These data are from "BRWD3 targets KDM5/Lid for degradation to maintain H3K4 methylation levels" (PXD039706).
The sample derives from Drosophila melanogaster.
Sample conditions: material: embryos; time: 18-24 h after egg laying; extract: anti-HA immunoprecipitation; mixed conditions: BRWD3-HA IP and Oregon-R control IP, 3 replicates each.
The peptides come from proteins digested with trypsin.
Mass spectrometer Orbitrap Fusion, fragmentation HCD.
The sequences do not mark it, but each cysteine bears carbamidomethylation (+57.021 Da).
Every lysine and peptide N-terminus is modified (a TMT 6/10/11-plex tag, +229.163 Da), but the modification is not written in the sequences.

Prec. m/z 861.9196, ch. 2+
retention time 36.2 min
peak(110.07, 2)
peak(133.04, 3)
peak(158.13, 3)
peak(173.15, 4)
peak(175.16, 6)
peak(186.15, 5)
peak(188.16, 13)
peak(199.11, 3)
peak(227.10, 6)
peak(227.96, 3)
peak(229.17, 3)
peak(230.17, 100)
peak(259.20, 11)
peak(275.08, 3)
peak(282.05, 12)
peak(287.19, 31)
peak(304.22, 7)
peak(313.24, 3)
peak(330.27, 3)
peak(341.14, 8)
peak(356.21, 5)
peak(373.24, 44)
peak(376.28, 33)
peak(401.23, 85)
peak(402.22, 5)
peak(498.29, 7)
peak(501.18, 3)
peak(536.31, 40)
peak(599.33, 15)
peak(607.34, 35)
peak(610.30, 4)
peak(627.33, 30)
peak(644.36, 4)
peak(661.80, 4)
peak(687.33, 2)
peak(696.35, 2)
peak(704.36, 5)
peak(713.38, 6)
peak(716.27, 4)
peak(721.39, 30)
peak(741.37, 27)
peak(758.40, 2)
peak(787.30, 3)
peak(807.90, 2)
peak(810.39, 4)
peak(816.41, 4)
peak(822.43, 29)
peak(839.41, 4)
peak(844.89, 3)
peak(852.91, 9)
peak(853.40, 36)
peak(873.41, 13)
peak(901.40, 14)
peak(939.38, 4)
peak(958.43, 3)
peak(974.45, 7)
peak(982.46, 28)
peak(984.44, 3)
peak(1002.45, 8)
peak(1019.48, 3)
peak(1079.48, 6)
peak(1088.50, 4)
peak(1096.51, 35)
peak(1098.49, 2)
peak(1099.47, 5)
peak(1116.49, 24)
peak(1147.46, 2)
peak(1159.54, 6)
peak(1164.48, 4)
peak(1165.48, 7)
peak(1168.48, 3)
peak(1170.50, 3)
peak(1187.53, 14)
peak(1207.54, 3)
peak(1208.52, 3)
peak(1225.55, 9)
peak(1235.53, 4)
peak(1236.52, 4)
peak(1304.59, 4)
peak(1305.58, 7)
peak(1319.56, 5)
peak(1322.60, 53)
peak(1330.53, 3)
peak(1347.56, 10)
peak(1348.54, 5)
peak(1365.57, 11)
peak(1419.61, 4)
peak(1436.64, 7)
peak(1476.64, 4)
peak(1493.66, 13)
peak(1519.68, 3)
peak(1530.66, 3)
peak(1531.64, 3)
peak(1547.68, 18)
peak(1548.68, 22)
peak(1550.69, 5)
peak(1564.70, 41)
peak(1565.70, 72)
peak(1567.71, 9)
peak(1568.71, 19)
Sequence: GNPENCTNACK
Probability correct: 99%
PTMs: only the fixed ones; Molecular formula: C63[13C]8H117N19[15N]2O24S2; Matched intensity: 71%; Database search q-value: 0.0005; From protein: IGF-II mRNA-binding protein, isoform L (Imp, M9NF14); Protein positions: 195-205; Cleavage: one end was not made by the enzyme
Matched peaks: imm. C(cam) 133.04, int(PE-CO) 199.11, int(PE) 227.10, cleaved tag 230.17, a1 259.20, int(NC) 275.08, b1 287.19, int(NPE) 341.14, a2 373.24, y1 376.28, b2 401.23, b3 498.29, int(PENC) 501.18, y2 536.31, a4 599.33, y3 607.34, b4-NH3 610.30, b4 627.33, y9++ 661.80, y4-NH3 704.36, a5 713.38, int(PENCTN) 716.27, y4 721.39, b5 741.37, y5 822.43, prec-H2O++ 852.91, prec-NH3++ 853.40, a6 873.41, b6 901.40, a7 974.45, y6 982.46, b7-H2O 984.44, b7 1002.45, y7-NH3 1079.48, a8 1088.50, y7 1096.51, b8-H2O 1098.49, b8-NH3 1099.47, b8 1116.49, a9 1159.54, b9-NH3 1170.50, b9 1187.53, y8-H2O 1207.54, y8-NH3 1208.52, y8 1225.55, y9-H2O 1304.59, y9-NH3 1305.58, a10 1319.56, y9 1322.60, b10-NH3 1330.53, b10 1347.56, y10-NH3 1419.61, y10 1436.64